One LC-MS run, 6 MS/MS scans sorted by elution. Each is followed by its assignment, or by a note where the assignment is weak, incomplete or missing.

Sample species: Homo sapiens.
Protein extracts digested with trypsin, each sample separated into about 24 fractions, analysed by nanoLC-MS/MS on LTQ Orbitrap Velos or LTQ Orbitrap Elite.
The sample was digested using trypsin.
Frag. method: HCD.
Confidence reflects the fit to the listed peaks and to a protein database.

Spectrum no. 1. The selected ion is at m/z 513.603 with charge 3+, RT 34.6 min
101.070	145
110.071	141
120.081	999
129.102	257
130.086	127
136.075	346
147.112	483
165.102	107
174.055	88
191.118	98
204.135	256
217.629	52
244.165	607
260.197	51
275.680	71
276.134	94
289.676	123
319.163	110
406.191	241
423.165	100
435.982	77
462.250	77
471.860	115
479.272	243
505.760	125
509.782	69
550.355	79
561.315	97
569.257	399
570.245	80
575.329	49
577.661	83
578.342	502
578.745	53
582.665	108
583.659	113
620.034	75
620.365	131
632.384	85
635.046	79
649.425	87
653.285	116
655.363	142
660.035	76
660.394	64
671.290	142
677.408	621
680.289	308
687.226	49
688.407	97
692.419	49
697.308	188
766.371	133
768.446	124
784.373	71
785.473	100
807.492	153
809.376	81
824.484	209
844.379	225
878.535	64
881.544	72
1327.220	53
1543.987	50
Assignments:
120.081,imm. F
677.408,b6-18
578.342,b5-18
147.112,y1
569.257,y5
136.075,imm. Y
680.289,y6-17
129.102,y1-18
204.135,y2
479.272,b4-18
406.191,y4
844.379,y7
824.484,b7-18
697.308,y6
101.070,imm. Q
130.086,y1-17
289.676,b5-18^2
319.163,y3
276.134,internal-FQ
Putative IDs: {"[Acetyl]-QGRIVVFQYSDGK": "99%"}
Chemical formula: C69H107N19O21; From protein: DNA damage-binding protein 1 (DDB1, Q16531); Protein's organism: Homo sapiens; Observed mass: 1537.787 Da

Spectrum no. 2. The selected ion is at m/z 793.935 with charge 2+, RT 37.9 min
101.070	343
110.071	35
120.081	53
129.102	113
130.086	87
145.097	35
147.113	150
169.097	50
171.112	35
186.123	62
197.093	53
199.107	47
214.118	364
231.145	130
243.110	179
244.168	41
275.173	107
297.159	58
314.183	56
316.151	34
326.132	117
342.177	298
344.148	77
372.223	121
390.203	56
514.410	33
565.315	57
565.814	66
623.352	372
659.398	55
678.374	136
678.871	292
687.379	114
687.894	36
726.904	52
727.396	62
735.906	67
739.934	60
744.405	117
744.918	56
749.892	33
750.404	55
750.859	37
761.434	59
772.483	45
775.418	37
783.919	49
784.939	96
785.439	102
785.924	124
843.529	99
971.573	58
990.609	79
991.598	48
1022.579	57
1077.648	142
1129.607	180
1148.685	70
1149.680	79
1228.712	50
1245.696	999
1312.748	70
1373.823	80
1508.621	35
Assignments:
1245.696,y12
623.352,y12^2
214.118,b2
101.070,imm. Q
342.177,b3
678.871,y13-17^2
243.110,internal-NQ
147.113,y1
678.374,y13-18^2
744.405,y14^2
687.379,y13^2
129.102,y1-18
275.173,y3
785.439,precursor-18^2 isotope
784.939,precursor-18^2
130.086,y1-17
565.814,y11-18^2
186.123,a2
297.159,internal-QPA
314.183,a3
390.203,y4
197.093,b2-17
120.081,imm. F
169.097,internal-PA
Putative IDs: {"VNQPASFAIRLN[Deamidated]GAK": "99%"}
Chemical formula: C70H115N21O21; From protein: Filamin-B (FLNB, O75369); Protein's organism: Homo sapiens; Observed mass: 1585.855 Da

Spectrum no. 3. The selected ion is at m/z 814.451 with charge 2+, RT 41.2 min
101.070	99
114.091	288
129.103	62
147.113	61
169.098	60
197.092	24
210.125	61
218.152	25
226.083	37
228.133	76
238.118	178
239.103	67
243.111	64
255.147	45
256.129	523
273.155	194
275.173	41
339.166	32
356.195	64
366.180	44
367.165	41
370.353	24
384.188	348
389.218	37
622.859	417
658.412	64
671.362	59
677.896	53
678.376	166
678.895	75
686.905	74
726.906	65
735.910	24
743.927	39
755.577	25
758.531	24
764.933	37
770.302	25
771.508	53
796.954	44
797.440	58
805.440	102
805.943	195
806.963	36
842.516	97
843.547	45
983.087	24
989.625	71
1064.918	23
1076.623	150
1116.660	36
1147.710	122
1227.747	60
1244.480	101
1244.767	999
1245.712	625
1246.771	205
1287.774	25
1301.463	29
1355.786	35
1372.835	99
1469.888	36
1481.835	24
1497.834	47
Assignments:
256.129,b2
622.859,y12^2
384.188,b3
114.091,a1
805.943,precursor-17^2
238.118,b2-18
678.376,y13-17^2
1076.623,y10
805.440,precursor-18^2
101.070,imm. Q
842.516,y8
228.133,a2
239.103,b2-17
658.412,y6
356.195,a3
243.111,internal-NQ
129.103,y1-18
147.113,y1
169.098,internal-PA
677.896,y13-18^2
366.180,b3-18
275.173,y3
367.165,b3-17
389.218,y4
218.152,y2
Putative IDs: {"[Acetyl]-VNQPASFAIRLNGAK": "99%"}
Chemical formula: C72H118N22O21; From protein: Filamin-B (FLNB, O75369); Protein's organism: Homo sapiens; Observed mass: 1626.887 Da

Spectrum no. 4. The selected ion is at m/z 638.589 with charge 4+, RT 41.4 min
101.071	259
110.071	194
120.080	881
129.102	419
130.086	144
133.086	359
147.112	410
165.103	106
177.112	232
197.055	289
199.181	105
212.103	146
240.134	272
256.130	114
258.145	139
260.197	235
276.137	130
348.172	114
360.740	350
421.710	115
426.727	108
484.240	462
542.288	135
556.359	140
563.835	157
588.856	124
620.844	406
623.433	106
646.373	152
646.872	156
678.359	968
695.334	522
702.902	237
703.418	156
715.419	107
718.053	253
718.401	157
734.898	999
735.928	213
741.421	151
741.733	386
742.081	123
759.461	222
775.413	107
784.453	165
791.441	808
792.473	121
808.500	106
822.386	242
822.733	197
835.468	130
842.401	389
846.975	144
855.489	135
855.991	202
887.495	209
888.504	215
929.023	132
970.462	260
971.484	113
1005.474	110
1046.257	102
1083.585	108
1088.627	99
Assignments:
734.898,y13^2
678.359,y12^2
120.080,imm. F
791.441,y14^2
695.334,b6
484.240,b4
129.102,y1-18
147.112,y1
620.844,y11^2
842.401,b7
240.134,b2-18
970.462,b8
101.071,imm. Q
702.902,y13-64^2
260.197,y2
212.103,internal-PN
130.086,y1-17
258.145,b2
421.710,b7^2
348.172,b6^2
Putative IDs: {"KEPEPNFQLLDNPARVM[Oxidation]PAQLK": "99%"}
Chemical formula: C113H183N31O34S; From protein: 26S proteasome non-ATPase regulatory subunit 1 (PSMD1, Q99460); Protein's organism: Homo sapiens; Observed mass: 2550.327 Da

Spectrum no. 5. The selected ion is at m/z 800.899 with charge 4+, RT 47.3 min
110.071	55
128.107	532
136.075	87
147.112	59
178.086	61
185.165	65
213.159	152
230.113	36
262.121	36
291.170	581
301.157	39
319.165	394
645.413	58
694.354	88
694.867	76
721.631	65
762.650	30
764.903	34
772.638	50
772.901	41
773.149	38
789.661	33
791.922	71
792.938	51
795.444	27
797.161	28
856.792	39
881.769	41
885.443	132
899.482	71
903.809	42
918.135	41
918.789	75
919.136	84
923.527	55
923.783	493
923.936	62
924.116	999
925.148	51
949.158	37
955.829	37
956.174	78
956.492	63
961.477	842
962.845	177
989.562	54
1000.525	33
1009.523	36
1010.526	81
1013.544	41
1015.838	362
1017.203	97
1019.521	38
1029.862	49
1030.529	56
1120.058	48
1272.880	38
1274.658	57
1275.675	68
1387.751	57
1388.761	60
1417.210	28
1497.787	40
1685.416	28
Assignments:
924.116,y23^3 isotope
961.477,y24^3
291.170,a2
128.107,a1
923.783,y23^3
319.165,b2
1015.838,y25^3
885.443,y22^3
136.075,imm. Y
147.112,y1
645.413,y6
301.157,b2-18
Putative IDs: {"[Acetyl]-IYIDSNNNPERFLRENPYYDSRVVGK": "60%"}
Observed mass: 3199.567 Da

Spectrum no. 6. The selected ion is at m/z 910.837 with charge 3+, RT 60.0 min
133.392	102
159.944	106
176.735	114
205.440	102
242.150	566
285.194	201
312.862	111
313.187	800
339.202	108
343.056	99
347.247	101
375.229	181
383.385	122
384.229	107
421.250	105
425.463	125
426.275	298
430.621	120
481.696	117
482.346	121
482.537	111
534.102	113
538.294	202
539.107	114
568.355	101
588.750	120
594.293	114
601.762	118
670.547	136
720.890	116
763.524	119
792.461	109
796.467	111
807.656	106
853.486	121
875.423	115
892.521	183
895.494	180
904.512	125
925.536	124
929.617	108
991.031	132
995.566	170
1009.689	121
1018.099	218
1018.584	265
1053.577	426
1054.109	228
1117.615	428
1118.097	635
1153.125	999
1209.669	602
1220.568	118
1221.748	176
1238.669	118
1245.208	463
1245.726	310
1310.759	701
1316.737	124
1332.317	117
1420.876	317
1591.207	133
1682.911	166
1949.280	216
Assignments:
1153.125,y21^2
313.187,b4
1209.669,y22^2
242.150,b3
1245.208,y23^2
1117.615,y20^2
1053.577,y19^2
426.275,b5
538.294,y4
285.194,a4
892.521,y7
375.229,y3
895.494,y16-18^2
904.512,y16^2
384.229,internal-ALAQ
Putative IDs: {"GALALAQAVQRAAQAPSSFQLLYDLK": "90%"}
Chemical formula: C123H200N34O36; From protein: C-1-tetrahydrofolate synthase, cytoplasmic (MTHFD1, P11586); Protein's organism: Homo sapiens; Observed mass: 2729.489 Da